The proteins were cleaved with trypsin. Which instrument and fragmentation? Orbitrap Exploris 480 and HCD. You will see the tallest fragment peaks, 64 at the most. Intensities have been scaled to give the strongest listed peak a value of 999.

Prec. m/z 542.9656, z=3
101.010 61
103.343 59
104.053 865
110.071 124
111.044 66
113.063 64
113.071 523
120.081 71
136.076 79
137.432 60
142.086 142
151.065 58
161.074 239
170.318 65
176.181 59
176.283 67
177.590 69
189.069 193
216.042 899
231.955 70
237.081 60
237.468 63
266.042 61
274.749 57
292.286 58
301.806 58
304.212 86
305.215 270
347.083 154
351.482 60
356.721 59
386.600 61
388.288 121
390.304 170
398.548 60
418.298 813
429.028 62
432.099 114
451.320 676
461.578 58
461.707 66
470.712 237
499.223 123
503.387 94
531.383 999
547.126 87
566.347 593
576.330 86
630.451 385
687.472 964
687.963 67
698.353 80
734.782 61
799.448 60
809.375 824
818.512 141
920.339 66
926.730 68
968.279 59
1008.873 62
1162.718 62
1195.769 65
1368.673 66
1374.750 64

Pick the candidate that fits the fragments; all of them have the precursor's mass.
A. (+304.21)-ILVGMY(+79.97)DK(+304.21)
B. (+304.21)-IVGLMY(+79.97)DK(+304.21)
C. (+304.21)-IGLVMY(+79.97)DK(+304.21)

The peptide is (+304.21)-ILVGMY(+79.97)DK(+304.21) (A).

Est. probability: 0.99
Peak annotations:
mz,ion
451.320,y1
566.347,y2
809.375,y3
470.712,y4++
499.223,y5++
418.298,b1
531.383,b2
630.451,b3
687.472,b4
818.512,b5
461.707,y4-H2O++
390.304,a1
503.387,a2
161.074,internal GM-CO
189.069,internal GM
432.099,internal GMY(+79.97)
547.126,internal GMY(+79.97)D
104.053,imm. M
136.076,imm. Y
216.042,imm. Y(ph)
305.215,intact tag